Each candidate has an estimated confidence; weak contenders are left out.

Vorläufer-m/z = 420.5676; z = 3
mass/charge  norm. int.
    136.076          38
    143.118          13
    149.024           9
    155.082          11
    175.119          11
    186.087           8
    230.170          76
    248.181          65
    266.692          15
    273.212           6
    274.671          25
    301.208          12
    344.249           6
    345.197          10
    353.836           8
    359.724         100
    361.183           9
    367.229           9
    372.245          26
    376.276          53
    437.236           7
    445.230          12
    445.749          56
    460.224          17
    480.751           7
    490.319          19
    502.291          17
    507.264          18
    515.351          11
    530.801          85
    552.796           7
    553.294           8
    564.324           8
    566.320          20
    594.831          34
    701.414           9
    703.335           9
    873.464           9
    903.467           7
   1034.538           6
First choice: AGAGLGDGERK(+229.16)
Posterior probability: 0.99
Modifications: a TMT 6/10/11-plex tag on K11
Molecular formula: C49[13C]4H91N16[15N]O18
Calculated mass: 1258.6833 Da
Error: -1.8 ppm
Share of listed intensity explained: 57%
Cleavages seen: 8 of 10
Protein: Serrate RNA effector molecule homolog (SRRT, Q9BXP5)
Species: Homo sapiens
Measured neutral mass: 1258.681 Da
Residues whose order the peaks leave open: G6-D7, G8-E9
Fragment ions:
y4++ 359.72
y8++ 530.80
intact tag 230.17
y6++ 445.75
y1 376.28
y10++ 594.83
y9++ 566.32
y7++ 502.29
y2++ 266.69
y2-NH3 515.35
y4-NH3 701.41
y6-NH3 873.46
internal-GAG 186.09
y6-NH3++ 437.24

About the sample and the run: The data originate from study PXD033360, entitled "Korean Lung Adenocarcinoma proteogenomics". The sample was sourced from Homo sapiens. Conditions of this sample: material: lung tissue; clinical group: never-smoker lung adenocarcinoma without EGFR or ALK alteration; extract: tryptic peptides, high-pH reversed-phase fraction, global proteome; fraction: 9. Digestion enzyme: trypsin. Fragmentation: HCD; instrument: Q Exactive.